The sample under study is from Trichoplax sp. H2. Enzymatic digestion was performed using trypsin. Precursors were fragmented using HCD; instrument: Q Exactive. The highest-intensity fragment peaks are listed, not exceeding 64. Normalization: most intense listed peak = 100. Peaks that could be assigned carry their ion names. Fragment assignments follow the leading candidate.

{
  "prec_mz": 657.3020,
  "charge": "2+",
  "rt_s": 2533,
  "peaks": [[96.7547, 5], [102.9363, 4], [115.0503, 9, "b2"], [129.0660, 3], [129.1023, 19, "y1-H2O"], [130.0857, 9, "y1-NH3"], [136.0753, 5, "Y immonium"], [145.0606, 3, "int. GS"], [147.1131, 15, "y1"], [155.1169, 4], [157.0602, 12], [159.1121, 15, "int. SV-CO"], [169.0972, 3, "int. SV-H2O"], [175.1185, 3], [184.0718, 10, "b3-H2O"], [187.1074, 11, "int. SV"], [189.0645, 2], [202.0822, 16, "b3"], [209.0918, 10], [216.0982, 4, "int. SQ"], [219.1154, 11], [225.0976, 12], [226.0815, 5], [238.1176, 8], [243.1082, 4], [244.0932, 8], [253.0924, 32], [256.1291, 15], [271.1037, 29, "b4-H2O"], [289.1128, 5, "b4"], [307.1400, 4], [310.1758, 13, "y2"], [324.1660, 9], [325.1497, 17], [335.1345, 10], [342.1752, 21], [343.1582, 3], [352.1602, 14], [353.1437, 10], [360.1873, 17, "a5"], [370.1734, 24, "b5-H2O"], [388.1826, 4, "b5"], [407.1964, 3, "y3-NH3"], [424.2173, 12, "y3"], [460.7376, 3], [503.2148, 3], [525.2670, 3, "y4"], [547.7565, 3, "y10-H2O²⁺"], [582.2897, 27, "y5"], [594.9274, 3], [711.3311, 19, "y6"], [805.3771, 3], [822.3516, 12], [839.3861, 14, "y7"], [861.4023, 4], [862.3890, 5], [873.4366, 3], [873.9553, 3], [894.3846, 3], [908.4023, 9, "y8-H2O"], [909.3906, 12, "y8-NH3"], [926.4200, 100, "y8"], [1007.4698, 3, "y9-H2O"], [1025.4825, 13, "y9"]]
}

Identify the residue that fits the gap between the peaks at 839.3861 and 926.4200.
The interval measures 87.0339 and matches serine (S), residue mass 87.0320.

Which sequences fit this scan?
GGSSVSQEGTNYK - almost certain, 99%